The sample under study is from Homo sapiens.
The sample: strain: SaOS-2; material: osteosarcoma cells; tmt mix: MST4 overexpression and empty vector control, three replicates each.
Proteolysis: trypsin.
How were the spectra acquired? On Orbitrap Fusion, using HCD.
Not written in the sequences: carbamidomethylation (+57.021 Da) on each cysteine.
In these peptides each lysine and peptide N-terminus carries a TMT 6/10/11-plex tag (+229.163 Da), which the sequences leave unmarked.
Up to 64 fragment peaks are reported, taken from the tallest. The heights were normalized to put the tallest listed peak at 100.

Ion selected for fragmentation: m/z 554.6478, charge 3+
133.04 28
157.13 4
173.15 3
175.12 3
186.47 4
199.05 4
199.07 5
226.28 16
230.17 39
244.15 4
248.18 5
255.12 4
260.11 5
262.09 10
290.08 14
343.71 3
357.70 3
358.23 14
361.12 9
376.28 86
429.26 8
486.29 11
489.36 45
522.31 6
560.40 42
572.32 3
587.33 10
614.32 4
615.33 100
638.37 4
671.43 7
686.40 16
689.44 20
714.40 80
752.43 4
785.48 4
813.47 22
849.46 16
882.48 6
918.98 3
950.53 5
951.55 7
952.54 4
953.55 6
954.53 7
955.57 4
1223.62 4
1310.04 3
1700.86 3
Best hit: QAGEVVCEAIK
Confidence: 99%
Mods: only the fixed ones
Formula: C66[13C]8H126N16[15N]2O22S
Calculated monoisotopic mass: 1660.9224 Da
Precursor error: -0.5 ppm
Intensity explained: 82%
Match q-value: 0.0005
Protein: Inositol monophosphatase 1 (IMPA1, P29218)
Location: 18-28
Taxon: Homo sapiens
Stretches of unproven order: none
Fragment ions:
615.33: b4
376.28: y1
714.40: b5
489.36: y2
560.40: y3
230.17: whole tag
133.04: imm. C(cam)
813.47: b6
689.44: y4
849.46: y5
686.40: a5
290.08: int(CE)
358.23: b1
486.29: b3
262.09: int(CE-CO)
587.33: a4
361.12: int(CEA)
429.26: b2
671.43: y4-H2O
260.11: int(VC)
785.48: a6